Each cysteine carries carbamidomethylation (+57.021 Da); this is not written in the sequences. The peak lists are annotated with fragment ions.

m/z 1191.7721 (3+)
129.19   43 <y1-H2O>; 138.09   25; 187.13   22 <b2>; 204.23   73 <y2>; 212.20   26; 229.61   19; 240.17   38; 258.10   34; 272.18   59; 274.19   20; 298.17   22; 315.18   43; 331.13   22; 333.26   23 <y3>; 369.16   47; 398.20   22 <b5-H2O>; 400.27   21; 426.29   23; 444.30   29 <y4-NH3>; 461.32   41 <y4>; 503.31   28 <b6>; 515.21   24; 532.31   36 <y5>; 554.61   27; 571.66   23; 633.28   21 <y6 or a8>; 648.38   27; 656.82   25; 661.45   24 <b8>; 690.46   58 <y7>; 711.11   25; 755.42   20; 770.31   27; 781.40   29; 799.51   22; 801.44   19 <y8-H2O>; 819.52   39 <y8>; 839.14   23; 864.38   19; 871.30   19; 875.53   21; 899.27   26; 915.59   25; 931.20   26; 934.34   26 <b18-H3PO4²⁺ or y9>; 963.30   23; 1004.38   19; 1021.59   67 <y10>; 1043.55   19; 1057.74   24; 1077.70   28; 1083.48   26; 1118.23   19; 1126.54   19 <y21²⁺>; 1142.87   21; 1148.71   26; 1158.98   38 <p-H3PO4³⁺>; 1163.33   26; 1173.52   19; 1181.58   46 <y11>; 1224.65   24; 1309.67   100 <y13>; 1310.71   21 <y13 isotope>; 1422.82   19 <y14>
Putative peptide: EGGGDSSAS[Phospho]S[Phospho]PTEEEQEQGEIGACSDEGTAQEGK [very weak, 35%] or EGGGDSSASS[Phospho]PT[Phospho]EEEQEQGEIGACSDEGTAQEGK [very weak, 20%] or EGGGDSS[Phospho]ASS[Phospho]PTEEEQEQGEIGACSDEGTAQEGK [very weak, 10%] or EGGGDS[Phospho]SASS[Phospho]PTEEEQEQGEIGACSDEGTAQEGK [very weak, 5%]
The site of the modification is ambiguous.
Neutral mass: 3572.294 Da

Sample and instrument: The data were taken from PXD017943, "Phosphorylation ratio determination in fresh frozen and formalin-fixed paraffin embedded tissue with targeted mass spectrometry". The sample originates from Homo sapiens. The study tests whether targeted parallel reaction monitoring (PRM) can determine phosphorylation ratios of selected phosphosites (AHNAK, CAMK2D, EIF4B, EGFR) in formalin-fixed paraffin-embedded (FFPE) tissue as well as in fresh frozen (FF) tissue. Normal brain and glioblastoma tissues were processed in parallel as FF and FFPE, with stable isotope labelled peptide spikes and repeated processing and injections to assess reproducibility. Sample conditions: material: fresh frozen brain tissue; clinical group: glioblastoma multiforme. Source instrument: Orbitrap Fusion Lumos. Fragment masses are of low resolution, good to about 0.5 m/z.